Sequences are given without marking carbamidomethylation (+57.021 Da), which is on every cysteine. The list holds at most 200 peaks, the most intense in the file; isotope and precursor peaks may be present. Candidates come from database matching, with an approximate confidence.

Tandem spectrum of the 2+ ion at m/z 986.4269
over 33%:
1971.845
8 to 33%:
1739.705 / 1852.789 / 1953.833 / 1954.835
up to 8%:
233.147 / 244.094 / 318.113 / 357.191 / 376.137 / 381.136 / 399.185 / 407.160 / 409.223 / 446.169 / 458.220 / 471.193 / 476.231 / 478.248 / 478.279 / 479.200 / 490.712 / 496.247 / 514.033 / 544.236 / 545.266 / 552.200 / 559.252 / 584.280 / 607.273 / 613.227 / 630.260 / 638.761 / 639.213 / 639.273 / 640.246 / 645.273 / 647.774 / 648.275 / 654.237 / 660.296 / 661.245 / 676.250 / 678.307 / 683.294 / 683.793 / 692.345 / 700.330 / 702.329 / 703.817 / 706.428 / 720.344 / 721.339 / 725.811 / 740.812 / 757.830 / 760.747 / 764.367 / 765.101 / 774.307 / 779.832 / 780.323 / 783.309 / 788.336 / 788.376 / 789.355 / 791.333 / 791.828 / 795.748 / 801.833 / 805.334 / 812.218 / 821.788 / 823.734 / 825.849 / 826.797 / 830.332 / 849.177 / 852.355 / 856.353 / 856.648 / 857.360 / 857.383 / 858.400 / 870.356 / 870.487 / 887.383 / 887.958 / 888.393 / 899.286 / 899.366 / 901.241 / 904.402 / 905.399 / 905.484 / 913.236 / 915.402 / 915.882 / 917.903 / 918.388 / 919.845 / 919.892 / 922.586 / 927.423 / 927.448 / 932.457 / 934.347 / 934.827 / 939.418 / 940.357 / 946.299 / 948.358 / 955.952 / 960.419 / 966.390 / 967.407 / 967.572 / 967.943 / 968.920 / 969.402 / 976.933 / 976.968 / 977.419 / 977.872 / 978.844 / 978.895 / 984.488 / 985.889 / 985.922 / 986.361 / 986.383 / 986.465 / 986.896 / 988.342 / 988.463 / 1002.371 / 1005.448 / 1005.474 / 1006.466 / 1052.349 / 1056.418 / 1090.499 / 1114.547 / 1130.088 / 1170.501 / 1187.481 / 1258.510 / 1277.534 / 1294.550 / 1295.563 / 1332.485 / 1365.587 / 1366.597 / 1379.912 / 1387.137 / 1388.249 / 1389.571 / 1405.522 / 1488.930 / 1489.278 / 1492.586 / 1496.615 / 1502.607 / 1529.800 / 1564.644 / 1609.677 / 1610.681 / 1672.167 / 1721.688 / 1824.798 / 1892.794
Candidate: HTAVSSHSCPTEAMNELT
Chance of being right: 0.90
Modified residues: only the fixed ones; Share of listed intensity explained: 60%; Bond coverage: 10 of 17; Order not shown by the fragments: T2-S5, S8-C9, P10-E12, N15-E16
Assignments:
  1971.845 precursor
  1739.705 b16
  1852.789 b17
  870.356 b16^2
  977.419 precursor-H2O^2
  683.294 b13^2
  1496.615 b14
  1824.798 a17
  1721.688 b16-H2O
  967.407 b9
  678.307 y6
  607.273 y5
  476.231 y4
  496.247 b5
  789.355 b8-H2O
  647.774 b12^2
  446.169 SCPT internal
  918.388 b17-NH3^2
  702.329 b7-H2O
  458.220 y4-H2O
  917.903 y17^2
  683.793 b13^2 isotope
  1389.571 y12
  1005.448 y9
  233.147 y2
  1366.597 b13 isotope
  399.185 PTEA internal
  720.344 b7
  660.296 y6-H2O
  1294.550 b12
  692.345 a7
  1365.587 b13

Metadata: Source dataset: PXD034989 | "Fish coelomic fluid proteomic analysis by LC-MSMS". The proteins underwent trypsin digestion. Source instrument: timsTOF Pro.